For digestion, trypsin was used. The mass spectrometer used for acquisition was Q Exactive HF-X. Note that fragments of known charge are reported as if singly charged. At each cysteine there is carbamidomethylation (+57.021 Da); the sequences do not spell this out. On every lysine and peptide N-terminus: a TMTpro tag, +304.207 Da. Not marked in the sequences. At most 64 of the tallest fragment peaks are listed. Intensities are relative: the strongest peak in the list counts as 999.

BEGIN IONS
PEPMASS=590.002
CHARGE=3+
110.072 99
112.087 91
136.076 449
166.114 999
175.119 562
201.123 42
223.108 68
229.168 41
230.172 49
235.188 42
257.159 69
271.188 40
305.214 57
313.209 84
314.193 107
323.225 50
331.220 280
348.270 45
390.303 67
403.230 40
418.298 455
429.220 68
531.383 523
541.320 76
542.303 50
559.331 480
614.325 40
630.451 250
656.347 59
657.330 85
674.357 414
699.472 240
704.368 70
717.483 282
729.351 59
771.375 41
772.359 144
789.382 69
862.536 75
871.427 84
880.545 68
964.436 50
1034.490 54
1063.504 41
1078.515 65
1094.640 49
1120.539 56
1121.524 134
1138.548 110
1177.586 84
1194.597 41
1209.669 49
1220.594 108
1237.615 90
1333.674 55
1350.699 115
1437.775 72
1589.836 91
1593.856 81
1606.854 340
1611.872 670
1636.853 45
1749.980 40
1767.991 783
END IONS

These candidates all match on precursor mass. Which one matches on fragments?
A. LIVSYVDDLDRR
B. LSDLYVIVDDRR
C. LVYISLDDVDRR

A
Compare the matched b and y ions: 17 for A, 7 for B and 8 for C.

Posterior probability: 99%
Explained peaks: 112.087: immonium R-NH3; 136.076: immonium Y; 166.114: y2++; 175.119: y1+; 305.214: tag ion; 313.209: y2-H2O+; 314.193: y2-NH3+; 331.220: y2+; 390.303: a1+; 418.298: b1+; 429.220: y3-NH3+; 531.383: b2+; 541.320: y4-H2O+; 542.303: y4-NH3+; 559.331: y4+; 630.451: b3+; 656.347: y5-H2O+; 657.330: y5-NH3+; 674.357: y5+; 699.472: b4-H2O+; 717.483: b4+; 771.375: y6-H2O+; 772.359: y6-NH3+; 789.382: y6+; 862.536: b5-H2O+; 871.427: y7-NH3+; 880.545: b5+; 1034.490: y8-NH3+; 1094.640: b7+; 1120.539: y9-H2O+; 1121.524: y9-NH3+; 1138.548: y9+; 1209.669: b8+; 1220.594: y10-NH3+; 1237.615: y10+; 1333.674: y11-NH3+; 1350.699: y11+; 1437.775: b10+; 1767.991: parent+